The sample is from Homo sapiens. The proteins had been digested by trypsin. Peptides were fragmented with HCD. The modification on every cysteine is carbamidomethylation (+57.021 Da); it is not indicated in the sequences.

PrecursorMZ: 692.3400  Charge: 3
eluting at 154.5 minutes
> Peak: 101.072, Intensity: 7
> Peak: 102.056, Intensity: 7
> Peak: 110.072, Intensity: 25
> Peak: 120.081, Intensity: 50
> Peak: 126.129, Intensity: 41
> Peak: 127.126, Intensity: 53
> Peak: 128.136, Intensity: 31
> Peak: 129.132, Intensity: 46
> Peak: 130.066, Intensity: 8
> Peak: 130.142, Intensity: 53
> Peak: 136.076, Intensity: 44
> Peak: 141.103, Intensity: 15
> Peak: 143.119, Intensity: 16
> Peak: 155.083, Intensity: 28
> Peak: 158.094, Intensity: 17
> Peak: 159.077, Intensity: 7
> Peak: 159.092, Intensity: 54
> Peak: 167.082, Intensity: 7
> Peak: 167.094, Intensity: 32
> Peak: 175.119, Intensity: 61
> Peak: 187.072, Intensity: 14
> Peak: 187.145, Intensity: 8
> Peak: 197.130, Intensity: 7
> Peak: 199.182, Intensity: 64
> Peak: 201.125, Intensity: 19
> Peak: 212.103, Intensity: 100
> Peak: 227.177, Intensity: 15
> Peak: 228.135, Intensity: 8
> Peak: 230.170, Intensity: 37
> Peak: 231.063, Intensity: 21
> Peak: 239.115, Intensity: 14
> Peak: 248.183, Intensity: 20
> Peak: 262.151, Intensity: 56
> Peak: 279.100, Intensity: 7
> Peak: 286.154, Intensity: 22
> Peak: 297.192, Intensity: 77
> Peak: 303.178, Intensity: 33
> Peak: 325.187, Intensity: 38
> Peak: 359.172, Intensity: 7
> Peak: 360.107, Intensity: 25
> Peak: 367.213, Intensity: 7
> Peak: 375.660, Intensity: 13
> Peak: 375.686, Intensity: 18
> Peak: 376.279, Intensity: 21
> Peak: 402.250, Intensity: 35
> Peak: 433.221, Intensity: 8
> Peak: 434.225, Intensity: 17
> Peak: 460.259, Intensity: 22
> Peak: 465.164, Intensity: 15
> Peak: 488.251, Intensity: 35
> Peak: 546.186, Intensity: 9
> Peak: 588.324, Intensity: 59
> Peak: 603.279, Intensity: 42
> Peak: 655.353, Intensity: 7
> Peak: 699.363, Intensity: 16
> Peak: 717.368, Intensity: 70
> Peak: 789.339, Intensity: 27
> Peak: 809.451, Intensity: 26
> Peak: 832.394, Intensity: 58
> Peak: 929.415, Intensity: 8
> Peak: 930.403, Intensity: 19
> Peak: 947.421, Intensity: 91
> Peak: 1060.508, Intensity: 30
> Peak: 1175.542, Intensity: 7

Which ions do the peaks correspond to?
175.119 (y1), 303.178 (y2), 402.250 (y3), 588.324 (y4), 717.368 (y5), 832.394 (y6), 947.421 (y7), 1060.508 (y8), 1175.542 (y9), 227.177 (b2), 158.094 (y1-NH3), 286.154 (y2-NH3), 699.363 (y5-H2O), 929.415 (y7-H2O), 930.403 (y7-NH3), 199.182 (a2), 212.103 (internal-PGG), 228.135 (internal-GGI), 325.187 (internal-IPGG), 465.164 (internal-YDAD), 488.251 (internal-PGGIY), 546.186 (internal-N[Deamidated]DEW), 603.279 (internal-PGGIYD), 101.072 (imm. Q), 102.056 (imm. E), 136.076 (imm. Y), 159.092 (imm. W)

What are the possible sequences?
IIPGGIYDADLN[Deamidated]DEWVQR 99%

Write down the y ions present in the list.
y1, y2, y3, y4, y5, y6, y7, y8 and y9.

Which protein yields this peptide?
Cystatin-S (CST4, P01036), residues 29 to 46.